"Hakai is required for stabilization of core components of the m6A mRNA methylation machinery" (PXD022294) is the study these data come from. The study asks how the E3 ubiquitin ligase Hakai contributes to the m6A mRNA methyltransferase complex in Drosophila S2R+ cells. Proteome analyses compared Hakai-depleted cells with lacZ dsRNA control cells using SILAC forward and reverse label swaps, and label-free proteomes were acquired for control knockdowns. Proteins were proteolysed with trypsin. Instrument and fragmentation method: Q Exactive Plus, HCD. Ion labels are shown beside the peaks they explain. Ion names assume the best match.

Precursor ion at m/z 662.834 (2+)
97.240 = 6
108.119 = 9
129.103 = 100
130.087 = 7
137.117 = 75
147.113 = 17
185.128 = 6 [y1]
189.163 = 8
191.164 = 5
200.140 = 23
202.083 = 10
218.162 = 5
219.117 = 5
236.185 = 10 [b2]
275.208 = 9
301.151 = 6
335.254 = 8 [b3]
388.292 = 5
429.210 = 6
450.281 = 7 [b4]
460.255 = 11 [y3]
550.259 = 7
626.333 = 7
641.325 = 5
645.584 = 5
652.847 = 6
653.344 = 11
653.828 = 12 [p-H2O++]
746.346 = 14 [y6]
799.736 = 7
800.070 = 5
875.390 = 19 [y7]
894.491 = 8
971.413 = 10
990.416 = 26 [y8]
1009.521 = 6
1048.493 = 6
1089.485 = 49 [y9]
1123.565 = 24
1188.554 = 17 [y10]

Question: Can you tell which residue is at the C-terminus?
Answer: R, that is, arginine.

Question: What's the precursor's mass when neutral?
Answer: The calculation (m/z − 1.00728) × 2 returns 1323.653 Da.

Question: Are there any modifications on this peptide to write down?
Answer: Yes, the peptide bears a heavy SILAC label on K1 and a heavy SILAC label on R11.

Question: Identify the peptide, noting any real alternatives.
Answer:
1. K(+8)VVDEGNDQFR(+10) - almost certain

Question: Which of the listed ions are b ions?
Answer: b2, b3 and b4.

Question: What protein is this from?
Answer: Replication protein A 70 kDa DNA-binding subunit (RPA1, Q24492), residues 472 to 482.